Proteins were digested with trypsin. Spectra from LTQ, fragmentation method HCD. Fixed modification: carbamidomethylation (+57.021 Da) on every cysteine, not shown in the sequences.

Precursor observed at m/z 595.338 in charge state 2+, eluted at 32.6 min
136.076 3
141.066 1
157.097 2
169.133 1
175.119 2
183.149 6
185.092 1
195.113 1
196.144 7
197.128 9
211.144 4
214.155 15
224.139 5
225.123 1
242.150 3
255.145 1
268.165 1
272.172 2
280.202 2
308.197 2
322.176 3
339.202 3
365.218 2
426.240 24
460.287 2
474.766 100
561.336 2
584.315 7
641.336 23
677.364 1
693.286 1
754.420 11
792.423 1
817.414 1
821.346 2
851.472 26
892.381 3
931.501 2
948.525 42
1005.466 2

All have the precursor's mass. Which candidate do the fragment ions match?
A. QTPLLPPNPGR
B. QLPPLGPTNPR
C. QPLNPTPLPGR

B fits best. Matches among the b and y ions: 1 for A, 11 for B and 4 for C.

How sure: very high
Peaks accounted for: y1 (175.12), internal LP-CO (183.15), internal PP (195.11), internal LP (211.14), a2 (214.16), b2-H2O (224.14), b2-NH3 (225.12), b2 (242.15), y2-NH3 (255.15), internal PLG (268.17), y2 (272.17), internal LPP (308.20), b3-NH3 (322.18), b3 (339.20), internal PPLG (365.22), y8++ (426.24), y9++ (474.77), y5 (584.32), y6 (641.34), y7 (754.42), y8 (851.47), y9-NH3 (931.50), y9 (948.53)